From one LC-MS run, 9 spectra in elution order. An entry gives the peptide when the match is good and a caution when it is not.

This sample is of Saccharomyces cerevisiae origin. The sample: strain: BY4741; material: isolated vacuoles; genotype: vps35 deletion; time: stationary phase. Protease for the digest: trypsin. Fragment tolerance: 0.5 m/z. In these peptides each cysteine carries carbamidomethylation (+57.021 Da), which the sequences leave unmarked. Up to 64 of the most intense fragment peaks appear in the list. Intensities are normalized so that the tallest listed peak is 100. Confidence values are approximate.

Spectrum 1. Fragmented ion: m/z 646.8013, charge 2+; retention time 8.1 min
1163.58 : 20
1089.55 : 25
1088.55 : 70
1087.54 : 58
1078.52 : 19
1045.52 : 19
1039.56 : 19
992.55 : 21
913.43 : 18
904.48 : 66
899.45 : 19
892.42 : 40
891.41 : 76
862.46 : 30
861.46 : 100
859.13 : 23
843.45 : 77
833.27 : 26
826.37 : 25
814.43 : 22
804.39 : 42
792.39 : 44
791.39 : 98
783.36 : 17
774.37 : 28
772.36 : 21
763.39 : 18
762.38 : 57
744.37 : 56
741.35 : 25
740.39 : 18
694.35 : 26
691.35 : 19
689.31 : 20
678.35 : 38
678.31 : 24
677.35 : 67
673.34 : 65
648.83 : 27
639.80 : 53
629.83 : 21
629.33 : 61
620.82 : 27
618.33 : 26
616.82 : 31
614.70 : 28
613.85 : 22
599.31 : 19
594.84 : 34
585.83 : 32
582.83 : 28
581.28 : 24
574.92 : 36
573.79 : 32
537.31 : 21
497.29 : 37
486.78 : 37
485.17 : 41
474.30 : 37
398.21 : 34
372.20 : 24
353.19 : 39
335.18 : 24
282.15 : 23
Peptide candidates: no peptide assigned
Neutral mass: 1291.588 Da

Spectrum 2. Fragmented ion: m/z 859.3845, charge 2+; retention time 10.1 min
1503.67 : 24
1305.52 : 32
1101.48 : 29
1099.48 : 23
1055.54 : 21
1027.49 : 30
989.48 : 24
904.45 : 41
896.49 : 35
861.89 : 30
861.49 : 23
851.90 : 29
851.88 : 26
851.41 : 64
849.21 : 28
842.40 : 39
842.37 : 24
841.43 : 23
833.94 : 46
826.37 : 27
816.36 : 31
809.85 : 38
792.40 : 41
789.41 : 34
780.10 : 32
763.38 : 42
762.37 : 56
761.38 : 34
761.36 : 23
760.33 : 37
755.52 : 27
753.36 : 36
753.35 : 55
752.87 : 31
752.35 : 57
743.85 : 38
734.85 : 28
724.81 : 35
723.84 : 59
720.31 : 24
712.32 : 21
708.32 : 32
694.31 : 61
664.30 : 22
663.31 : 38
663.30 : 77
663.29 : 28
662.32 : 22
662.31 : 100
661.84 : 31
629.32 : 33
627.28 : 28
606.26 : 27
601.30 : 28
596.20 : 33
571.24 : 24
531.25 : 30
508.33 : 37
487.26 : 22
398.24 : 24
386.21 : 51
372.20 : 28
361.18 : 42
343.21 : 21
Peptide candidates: not identified
Neutral mass: 1716.754 Da

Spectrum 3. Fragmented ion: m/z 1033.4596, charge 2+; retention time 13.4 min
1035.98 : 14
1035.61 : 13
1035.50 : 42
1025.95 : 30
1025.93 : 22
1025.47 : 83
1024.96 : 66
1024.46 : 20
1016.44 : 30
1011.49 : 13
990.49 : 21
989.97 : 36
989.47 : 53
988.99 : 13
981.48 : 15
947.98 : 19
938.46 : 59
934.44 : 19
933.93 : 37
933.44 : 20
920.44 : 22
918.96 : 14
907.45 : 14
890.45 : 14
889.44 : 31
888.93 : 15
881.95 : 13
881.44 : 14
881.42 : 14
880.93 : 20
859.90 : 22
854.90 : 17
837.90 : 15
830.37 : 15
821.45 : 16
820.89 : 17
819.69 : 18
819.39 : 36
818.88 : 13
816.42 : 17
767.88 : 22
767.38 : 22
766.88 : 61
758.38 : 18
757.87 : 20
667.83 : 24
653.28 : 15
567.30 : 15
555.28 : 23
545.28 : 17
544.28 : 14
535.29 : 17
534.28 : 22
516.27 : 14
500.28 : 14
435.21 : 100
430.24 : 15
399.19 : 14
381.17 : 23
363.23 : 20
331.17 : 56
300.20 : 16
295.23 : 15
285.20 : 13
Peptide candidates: unassigned
Neutral mass: 2064.905 Da

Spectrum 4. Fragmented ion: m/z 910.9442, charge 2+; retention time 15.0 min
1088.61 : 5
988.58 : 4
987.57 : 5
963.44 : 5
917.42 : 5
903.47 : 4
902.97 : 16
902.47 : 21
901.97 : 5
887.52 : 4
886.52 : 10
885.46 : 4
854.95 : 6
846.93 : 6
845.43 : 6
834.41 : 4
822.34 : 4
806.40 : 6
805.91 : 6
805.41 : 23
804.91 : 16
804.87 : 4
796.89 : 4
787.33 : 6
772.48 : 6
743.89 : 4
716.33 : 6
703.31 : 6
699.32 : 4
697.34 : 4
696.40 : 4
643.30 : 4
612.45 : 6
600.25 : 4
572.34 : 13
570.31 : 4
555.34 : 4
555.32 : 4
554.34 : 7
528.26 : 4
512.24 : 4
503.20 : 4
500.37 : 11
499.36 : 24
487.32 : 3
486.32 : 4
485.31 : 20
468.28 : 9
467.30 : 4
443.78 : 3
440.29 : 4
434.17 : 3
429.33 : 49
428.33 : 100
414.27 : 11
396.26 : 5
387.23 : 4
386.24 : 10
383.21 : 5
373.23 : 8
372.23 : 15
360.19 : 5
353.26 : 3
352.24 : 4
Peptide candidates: none found
Neutral mass: 1819.874 Da

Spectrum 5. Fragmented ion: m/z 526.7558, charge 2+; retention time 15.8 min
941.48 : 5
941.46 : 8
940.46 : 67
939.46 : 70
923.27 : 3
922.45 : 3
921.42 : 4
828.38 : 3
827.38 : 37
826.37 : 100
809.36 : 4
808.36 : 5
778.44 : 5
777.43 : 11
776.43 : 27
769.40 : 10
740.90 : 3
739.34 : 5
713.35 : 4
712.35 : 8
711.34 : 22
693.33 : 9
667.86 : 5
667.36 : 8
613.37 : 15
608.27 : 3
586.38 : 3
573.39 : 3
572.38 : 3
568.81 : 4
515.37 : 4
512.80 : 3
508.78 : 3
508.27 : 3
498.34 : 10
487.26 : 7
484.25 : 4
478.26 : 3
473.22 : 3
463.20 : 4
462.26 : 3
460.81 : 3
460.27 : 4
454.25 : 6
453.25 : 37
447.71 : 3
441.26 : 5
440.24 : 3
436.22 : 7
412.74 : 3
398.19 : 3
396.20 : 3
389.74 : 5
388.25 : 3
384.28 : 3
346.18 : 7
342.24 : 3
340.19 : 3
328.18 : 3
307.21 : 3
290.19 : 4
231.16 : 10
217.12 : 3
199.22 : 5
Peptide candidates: no peptide assigned
Neutral mass: 1051.497 Da

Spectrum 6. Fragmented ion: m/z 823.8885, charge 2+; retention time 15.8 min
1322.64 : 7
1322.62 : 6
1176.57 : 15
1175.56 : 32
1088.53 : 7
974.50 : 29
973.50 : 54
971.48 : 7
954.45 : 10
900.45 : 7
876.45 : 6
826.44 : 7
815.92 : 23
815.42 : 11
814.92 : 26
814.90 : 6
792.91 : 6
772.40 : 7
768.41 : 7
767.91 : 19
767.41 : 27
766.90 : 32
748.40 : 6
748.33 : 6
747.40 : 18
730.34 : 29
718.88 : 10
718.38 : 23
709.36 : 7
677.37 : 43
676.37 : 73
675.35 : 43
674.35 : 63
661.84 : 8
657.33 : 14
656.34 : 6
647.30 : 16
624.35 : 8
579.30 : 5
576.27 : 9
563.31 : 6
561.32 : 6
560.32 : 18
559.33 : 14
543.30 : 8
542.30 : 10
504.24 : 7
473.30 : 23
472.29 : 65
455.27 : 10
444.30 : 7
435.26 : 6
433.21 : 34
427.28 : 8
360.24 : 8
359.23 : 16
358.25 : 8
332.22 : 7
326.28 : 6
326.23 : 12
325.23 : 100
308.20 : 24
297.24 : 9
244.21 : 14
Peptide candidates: none found
Neutral mass: 1645.762 Da

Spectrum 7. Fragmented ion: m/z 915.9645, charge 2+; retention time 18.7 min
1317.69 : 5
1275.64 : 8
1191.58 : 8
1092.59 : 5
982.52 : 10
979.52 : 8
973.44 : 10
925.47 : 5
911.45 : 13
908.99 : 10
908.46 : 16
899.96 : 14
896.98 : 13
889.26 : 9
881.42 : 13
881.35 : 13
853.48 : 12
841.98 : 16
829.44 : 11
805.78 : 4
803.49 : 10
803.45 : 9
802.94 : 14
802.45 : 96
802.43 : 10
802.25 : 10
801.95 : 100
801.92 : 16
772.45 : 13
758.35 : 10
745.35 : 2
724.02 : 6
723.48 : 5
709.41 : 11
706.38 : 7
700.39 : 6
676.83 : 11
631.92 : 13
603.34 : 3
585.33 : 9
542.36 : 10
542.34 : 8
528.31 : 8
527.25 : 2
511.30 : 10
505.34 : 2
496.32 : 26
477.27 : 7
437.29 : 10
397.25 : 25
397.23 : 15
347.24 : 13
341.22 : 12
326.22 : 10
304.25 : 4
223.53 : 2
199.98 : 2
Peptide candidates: unknown
Neutral mass: 1829.914 Da

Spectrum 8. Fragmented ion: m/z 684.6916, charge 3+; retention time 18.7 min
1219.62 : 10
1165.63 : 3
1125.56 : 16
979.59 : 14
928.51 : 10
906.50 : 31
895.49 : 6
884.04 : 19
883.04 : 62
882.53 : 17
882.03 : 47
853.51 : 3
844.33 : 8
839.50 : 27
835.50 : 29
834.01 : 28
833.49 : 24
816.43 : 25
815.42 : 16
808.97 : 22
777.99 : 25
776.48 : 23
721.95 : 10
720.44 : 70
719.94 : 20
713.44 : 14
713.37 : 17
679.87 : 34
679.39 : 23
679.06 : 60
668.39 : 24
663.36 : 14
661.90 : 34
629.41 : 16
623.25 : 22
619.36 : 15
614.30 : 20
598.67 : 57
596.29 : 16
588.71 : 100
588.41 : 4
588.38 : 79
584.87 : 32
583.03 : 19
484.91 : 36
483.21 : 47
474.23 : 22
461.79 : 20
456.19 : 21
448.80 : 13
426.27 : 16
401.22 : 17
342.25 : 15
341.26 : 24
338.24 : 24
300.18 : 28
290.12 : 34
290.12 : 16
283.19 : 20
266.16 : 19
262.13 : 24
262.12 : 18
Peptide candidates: none found
Neutral mass: 2051.053 Da

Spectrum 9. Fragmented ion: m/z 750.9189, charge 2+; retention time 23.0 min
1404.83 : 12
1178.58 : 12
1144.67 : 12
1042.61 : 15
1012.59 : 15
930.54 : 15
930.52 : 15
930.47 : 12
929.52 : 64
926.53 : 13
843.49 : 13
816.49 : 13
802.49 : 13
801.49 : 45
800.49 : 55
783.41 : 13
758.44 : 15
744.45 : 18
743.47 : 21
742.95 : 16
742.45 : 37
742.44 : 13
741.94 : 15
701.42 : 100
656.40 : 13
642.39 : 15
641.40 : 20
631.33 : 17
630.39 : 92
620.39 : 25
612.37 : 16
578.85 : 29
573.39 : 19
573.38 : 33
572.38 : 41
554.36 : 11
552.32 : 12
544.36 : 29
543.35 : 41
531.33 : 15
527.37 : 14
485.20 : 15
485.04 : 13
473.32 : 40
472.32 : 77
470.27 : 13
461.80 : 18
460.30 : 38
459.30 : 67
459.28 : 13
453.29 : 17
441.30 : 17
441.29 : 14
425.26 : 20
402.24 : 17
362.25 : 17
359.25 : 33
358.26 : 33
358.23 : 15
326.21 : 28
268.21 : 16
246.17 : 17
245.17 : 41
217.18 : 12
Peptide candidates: no confident match
Neutral mass: 1499.823 Da